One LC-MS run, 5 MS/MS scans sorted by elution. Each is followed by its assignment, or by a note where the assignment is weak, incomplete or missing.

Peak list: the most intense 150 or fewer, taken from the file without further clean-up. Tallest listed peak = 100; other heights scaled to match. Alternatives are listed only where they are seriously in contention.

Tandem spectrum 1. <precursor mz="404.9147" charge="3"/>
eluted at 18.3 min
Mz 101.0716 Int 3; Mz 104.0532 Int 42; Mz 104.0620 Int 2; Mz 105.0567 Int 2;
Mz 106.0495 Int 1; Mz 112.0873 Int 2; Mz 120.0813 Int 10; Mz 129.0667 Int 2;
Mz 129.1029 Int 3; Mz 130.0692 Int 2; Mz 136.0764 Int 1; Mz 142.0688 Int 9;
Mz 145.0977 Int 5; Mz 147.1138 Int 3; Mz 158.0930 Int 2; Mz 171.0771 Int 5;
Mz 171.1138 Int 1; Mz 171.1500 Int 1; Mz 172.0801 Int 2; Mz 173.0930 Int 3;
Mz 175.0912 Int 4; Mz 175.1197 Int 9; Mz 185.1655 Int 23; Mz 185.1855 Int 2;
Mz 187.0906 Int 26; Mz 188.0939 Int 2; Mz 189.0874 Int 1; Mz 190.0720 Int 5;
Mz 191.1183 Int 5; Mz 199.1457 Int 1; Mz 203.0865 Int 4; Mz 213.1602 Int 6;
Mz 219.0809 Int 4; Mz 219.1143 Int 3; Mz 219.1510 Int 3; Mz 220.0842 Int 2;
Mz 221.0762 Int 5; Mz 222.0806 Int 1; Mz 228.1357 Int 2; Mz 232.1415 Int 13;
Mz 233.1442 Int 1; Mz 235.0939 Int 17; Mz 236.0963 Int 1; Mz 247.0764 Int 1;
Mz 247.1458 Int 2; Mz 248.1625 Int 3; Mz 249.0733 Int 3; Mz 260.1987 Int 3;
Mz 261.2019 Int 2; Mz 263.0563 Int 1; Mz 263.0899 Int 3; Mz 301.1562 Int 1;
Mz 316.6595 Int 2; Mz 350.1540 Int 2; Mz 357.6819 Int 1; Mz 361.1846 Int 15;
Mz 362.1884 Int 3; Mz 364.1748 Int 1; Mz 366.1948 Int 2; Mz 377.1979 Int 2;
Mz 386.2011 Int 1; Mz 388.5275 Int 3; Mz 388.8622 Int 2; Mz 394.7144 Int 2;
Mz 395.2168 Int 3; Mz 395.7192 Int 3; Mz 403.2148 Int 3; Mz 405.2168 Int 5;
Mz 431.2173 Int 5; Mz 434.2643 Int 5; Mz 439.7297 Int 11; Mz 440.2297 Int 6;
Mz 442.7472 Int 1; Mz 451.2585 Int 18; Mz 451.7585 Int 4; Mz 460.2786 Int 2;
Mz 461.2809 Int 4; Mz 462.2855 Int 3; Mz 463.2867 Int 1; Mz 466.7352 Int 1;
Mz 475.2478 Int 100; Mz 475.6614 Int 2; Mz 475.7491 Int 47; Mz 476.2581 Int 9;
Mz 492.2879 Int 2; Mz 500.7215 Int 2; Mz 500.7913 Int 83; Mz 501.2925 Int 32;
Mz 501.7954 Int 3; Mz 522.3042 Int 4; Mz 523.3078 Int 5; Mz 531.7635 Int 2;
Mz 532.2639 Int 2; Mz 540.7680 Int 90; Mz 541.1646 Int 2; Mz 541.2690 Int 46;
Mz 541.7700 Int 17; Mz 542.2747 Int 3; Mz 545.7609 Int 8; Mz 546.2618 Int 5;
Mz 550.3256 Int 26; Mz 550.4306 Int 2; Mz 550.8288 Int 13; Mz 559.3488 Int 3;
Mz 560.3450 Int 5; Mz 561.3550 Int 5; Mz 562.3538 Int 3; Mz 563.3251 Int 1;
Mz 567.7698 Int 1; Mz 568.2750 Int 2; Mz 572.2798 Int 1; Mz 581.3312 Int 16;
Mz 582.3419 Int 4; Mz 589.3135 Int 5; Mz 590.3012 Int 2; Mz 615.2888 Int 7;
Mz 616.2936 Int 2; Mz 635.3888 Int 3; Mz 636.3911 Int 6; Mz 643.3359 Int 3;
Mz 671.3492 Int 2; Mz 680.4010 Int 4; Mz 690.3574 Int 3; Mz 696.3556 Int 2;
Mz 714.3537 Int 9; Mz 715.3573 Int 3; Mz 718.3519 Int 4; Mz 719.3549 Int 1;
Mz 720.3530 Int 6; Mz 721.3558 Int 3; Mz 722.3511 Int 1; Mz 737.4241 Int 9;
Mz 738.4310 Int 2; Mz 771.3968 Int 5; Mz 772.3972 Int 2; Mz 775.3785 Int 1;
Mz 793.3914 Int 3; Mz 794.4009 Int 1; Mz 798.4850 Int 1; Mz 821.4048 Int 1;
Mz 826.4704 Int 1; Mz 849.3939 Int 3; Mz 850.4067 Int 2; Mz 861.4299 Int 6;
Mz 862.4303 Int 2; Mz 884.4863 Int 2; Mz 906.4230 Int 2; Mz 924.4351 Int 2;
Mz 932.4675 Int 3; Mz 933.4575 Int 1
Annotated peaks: 101.0716 [immonium Q]; 104.0532 [immonium M]; 105.0567 [immonium M+i]; 112.0873 [immonium R-NH3]; 158.0930 [y1-NH3]; 175.1197 [y1]; 185.1655 [a2]; 213.1602 [b2]; 386.2011 [y6-NH3²⁺]; 394.7144 [y6²⁺]; 403.2148 [y3]; 442.7472 [y7-NH3²⁺]; 451.2585 [y7²⁺]; 451.7585 [y7²⁺+i]; 500.7913 [y8²⁺]; 501.2925 [y8²⁺+i]; 501.7954 [y8²⁺+2i]; 550.3256 [y9²⁺]; 550.8288 [y9²⁺+i]; 643.3359 [y5-NH3]; 771.3968 [y6-NH3]; 772.3972 [y6-NH3+i]; 884.4863 [y7-NH3]
Peptide matches:
1) LVVLQTRPMR, probability 95%
Mods: none
Mass error: +4.1 ppm
Bonds covered: 6 of 9

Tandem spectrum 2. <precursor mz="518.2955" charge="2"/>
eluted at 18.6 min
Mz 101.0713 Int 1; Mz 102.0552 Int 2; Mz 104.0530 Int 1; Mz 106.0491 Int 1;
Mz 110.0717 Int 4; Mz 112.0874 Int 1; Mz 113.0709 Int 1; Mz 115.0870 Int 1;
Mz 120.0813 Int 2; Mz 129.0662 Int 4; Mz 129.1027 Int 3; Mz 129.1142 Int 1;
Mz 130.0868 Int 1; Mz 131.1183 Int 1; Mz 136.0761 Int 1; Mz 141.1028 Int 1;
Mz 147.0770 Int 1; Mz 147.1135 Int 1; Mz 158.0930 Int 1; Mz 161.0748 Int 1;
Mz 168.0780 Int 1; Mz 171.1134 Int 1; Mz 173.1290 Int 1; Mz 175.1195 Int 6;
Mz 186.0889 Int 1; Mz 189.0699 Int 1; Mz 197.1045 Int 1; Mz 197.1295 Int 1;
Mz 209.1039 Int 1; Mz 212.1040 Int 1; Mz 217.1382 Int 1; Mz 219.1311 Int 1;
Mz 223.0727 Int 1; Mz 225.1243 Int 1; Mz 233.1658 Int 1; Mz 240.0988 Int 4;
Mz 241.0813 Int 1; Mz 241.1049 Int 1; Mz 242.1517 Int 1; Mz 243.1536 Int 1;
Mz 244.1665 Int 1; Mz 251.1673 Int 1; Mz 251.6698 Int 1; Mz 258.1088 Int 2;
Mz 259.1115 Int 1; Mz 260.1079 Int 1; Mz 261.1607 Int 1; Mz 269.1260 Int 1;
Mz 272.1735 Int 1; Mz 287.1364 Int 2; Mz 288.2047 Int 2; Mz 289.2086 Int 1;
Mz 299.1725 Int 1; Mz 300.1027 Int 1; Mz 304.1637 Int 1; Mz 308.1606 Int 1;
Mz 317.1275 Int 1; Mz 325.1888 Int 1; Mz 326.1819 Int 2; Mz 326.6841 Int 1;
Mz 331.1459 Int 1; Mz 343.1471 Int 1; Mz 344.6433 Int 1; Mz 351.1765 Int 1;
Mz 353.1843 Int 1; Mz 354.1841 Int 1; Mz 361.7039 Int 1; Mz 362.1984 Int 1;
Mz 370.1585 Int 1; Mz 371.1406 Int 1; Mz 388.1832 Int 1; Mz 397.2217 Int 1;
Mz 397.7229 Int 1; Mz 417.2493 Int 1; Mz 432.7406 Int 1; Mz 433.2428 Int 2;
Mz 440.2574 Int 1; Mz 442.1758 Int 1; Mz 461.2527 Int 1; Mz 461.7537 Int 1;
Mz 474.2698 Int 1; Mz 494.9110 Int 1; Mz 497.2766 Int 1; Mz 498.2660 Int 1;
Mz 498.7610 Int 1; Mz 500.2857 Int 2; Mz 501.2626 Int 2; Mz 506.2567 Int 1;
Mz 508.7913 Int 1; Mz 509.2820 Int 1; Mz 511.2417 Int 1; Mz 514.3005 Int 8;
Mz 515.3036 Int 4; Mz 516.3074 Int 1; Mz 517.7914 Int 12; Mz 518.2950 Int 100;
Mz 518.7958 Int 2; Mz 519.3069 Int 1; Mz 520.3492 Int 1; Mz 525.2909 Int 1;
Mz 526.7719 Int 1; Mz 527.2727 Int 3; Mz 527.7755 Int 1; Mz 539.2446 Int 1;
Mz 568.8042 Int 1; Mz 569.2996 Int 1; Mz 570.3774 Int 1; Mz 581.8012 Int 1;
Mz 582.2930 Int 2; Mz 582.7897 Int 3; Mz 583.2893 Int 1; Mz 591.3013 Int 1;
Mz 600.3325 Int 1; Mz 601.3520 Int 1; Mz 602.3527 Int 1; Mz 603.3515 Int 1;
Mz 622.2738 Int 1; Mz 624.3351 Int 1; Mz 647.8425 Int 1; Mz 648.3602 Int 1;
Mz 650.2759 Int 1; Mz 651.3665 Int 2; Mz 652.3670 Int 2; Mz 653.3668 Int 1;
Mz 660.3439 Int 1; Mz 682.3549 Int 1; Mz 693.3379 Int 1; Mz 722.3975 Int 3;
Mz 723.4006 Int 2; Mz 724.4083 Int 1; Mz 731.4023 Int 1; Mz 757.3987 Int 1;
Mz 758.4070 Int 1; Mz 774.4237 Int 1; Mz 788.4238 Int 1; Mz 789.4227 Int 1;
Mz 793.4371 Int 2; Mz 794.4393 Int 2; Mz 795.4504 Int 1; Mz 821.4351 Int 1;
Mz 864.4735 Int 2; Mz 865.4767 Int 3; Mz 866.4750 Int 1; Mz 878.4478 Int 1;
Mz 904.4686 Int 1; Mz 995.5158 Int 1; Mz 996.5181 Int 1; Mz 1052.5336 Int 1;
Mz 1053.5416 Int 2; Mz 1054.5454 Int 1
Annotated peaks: nothing assigned
Peptide matches: no peptide assigned
Several fragments fit a peptide of similar m/z: EQLQGMAAAHPELR/3 at m/z 517.60, with 175.1195 [y1]; 258.1088 [b2]; 288.2047 [y2]; 514.3005 [y4]; 722.3975 [y6]; 793.4371 [y7]; 864.4735 [y8]; 995.5158 [y9]; 1052.5336 [y10]

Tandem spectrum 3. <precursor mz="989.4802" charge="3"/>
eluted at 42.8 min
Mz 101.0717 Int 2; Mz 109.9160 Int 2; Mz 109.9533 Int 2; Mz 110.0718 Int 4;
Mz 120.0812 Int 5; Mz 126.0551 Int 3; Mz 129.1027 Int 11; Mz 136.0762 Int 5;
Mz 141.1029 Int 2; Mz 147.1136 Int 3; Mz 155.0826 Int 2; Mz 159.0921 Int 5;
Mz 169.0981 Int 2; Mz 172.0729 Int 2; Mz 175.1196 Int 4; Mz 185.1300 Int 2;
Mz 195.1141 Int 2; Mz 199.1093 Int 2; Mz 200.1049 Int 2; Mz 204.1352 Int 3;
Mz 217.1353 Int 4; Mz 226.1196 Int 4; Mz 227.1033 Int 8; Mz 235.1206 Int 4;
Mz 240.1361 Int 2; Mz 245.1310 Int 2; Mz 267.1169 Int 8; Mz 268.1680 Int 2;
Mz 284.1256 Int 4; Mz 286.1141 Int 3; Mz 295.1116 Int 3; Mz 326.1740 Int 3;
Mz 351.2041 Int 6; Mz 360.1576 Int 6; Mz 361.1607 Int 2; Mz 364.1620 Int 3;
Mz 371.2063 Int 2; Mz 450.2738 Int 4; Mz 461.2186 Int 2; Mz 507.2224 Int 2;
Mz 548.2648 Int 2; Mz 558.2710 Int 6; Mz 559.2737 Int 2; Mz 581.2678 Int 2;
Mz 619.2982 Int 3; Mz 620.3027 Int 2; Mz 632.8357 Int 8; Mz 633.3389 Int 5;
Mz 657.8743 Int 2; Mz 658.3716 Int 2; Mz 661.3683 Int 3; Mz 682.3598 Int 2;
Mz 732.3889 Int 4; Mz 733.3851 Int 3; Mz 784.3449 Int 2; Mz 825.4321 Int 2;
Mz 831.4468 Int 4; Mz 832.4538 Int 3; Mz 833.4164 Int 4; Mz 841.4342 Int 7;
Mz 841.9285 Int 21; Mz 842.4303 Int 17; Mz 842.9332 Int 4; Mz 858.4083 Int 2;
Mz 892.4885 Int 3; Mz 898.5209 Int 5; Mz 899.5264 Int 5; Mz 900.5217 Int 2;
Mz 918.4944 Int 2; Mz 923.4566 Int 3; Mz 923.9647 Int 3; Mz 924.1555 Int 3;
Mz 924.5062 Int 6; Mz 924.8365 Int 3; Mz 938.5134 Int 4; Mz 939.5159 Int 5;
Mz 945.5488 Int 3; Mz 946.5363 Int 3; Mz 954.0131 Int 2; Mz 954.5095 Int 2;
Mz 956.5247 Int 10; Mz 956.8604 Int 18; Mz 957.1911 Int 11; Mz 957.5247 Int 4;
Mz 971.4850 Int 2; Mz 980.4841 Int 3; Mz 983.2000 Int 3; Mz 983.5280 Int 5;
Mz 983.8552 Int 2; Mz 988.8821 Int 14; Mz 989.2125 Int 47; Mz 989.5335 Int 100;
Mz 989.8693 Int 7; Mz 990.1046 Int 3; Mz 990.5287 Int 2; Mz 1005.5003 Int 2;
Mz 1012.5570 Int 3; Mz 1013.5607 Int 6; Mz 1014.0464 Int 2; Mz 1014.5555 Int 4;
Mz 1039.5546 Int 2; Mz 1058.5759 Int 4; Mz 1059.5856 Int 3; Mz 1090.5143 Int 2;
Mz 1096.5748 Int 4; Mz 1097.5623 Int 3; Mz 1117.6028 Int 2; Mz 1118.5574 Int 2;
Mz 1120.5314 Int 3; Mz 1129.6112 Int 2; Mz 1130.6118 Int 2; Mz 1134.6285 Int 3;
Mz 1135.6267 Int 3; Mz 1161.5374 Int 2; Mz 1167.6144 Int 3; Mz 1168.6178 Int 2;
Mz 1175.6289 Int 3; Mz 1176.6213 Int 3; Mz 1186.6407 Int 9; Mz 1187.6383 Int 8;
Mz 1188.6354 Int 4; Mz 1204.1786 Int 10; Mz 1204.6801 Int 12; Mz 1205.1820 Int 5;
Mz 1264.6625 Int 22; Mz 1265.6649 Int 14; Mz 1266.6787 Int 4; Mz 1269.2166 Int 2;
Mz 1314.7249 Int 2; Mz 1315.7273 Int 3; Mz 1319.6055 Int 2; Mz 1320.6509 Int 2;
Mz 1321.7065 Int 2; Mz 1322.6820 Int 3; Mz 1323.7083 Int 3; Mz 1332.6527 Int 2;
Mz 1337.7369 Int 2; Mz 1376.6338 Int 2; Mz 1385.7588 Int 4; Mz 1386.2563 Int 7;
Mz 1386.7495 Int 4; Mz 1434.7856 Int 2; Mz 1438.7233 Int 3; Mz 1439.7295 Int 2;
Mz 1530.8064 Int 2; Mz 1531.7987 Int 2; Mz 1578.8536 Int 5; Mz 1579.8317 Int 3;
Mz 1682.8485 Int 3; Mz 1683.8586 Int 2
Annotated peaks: nothing assigned
Peptide matches: unidentified

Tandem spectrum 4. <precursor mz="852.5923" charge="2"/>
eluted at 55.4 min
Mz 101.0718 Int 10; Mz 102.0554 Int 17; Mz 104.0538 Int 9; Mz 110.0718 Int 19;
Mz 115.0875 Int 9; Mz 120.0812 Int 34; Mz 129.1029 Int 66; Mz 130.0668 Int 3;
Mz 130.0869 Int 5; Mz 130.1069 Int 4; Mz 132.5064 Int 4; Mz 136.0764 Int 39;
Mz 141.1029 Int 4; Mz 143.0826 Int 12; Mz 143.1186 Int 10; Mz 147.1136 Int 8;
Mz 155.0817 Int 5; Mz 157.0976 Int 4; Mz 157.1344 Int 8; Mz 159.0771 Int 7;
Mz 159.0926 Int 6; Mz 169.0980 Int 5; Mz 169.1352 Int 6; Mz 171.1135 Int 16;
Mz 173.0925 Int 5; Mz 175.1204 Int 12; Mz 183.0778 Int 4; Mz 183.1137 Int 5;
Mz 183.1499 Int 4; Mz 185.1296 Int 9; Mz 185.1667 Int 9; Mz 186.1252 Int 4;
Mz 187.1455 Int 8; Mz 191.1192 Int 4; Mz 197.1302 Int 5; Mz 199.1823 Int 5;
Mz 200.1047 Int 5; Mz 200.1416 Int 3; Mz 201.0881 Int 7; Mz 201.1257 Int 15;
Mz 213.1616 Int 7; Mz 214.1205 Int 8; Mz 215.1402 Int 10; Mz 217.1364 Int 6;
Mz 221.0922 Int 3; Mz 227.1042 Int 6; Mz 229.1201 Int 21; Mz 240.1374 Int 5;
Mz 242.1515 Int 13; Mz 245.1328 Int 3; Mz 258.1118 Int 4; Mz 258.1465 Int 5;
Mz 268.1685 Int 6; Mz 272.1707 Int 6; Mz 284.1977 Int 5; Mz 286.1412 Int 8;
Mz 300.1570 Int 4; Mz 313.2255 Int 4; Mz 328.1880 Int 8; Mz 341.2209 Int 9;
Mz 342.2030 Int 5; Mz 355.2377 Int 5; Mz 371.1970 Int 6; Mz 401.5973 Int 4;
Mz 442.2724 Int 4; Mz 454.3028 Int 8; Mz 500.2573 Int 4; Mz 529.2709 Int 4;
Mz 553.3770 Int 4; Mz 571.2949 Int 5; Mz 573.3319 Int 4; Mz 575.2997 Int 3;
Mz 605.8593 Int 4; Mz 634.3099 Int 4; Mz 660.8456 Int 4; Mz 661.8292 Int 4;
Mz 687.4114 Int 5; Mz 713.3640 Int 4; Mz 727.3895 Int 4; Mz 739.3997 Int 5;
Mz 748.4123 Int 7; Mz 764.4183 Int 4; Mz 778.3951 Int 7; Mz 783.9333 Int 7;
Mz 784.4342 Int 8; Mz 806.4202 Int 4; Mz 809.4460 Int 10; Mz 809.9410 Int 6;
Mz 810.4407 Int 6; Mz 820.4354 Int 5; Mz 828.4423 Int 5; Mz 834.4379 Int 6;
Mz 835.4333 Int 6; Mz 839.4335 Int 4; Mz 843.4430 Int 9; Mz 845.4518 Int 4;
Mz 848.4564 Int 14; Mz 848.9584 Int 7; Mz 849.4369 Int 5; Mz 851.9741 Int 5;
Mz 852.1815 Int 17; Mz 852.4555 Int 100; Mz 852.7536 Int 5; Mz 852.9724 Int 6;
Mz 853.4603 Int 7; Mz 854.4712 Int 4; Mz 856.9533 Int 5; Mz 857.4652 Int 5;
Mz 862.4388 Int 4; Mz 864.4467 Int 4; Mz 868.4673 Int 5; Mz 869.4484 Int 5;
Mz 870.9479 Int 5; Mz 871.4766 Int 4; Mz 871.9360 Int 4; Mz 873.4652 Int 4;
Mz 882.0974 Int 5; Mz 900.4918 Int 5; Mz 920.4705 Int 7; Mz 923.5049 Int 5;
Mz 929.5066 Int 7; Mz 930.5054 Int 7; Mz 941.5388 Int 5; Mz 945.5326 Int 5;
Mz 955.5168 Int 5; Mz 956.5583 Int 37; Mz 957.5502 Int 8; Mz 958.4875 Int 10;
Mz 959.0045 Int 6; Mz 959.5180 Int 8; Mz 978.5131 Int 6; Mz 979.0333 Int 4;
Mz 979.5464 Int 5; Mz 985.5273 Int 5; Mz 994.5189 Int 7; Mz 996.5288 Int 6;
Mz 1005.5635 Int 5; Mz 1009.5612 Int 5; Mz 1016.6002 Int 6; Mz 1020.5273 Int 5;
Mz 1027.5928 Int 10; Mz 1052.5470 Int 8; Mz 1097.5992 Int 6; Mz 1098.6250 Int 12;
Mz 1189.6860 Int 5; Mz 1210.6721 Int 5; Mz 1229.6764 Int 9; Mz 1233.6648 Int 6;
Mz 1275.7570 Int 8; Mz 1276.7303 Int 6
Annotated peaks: nothing assigned
Peptide matches: no confident match

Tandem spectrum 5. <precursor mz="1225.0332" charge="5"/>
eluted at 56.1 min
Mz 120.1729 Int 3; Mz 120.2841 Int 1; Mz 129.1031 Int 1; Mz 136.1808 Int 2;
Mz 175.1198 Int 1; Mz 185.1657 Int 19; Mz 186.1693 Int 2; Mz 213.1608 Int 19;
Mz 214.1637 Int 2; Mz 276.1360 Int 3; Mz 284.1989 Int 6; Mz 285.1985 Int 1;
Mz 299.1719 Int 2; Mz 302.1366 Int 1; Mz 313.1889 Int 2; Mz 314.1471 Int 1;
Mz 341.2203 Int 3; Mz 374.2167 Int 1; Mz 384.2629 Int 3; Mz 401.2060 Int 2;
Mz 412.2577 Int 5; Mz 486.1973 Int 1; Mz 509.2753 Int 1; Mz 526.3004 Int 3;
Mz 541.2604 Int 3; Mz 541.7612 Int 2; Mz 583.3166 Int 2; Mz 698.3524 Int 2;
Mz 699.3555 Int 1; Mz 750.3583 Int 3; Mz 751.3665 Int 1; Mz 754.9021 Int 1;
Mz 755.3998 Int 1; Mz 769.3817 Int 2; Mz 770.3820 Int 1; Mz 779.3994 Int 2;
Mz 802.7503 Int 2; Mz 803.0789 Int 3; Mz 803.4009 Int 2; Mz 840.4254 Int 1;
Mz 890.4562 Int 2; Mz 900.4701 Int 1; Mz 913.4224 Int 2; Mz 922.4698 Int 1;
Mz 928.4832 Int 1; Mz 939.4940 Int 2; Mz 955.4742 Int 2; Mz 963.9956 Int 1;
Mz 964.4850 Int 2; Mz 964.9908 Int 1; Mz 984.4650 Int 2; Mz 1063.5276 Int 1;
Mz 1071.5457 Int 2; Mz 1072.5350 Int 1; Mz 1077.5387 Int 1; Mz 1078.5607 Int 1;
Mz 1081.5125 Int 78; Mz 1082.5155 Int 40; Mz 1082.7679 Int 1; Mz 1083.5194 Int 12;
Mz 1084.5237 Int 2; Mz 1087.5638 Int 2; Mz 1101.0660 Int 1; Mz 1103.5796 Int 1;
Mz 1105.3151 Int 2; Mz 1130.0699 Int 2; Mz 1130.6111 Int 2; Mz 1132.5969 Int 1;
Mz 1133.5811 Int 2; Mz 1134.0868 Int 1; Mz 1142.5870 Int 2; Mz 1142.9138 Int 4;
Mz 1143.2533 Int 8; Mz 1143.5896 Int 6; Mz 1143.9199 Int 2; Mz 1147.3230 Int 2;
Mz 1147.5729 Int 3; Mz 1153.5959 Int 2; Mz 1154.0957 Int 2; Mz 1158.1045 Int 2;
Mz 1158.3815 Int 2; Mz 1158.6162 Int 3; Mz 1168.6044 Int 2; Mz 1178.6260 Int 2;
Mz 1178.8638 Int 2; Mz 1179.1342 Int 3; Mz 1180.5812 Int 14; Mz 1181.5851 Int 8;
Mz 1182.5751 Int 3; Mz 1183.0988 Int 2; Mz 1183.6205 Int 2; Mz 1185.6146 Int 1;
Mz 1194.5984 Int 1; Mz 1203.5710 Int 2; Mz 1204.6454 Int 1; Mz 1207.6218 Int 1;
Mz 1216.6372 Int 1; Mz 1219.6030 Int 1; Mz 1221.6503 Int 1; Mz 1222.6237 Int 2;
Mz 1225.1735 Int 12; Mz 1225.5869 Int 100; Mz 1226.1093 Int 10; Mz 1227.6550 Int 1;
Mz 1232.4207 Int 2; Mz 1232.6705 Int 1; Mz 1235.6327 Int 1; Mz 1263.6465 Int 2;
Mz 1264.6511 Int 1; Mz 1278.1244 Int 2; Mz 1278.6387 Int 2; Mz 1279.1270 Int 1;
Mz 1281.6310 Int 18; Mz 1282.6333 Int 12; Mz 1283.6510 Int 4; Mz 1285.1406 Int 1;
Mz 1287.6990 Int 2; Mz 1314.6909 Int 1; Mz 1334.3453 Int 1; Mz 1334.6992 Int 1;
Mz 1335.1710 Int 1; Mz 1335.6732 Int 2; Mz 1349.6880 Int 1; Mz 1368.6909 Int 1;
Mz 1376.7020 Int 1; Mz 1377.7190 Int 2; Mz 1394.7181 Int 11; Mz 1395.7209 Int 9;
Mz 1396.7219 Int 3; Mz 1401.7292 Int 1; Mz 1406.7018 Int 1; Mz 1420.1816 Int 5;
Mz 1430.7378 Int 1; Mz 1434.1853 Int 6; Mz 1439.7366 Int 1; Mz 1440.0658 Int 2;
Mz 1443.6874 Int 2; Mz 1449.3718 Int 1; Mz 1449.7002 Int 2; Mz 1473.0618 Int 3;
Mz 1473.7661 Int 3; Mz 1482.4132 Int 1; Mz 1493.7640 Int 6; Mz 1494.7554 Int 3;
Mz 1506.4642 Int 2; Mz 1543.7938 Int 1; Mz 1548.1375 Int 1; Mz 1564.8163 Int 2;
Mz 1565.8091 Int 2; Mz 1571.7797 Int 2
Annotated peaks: nothing assigned
Peptide matches: unidentified

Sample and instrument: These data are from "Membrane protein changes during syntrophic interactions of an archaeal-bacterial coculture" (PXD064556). Species in the dataset: Nitratidesulfovibrio vulgaris str. Hildenborough and Methanococcus maripaludis S2. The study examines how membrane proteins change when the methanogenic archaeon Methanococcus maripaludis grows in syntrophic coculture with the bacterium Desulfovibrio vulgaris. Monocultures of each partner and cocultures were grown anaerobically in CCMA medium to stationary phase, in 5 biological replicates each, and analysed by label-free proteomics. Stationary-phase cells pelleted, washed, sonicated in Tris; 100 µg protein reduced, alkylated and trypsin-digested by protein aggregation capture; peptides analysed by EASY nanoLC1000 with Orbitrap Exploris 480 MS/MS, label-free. Recorded for this sample: material: whole cells; medium: CCMA medium, anaerobic, 37 °C; time: stationary phase. Protein digestion was performed with trypsin. Measured on Orbitrap Exploris 480 (HCD).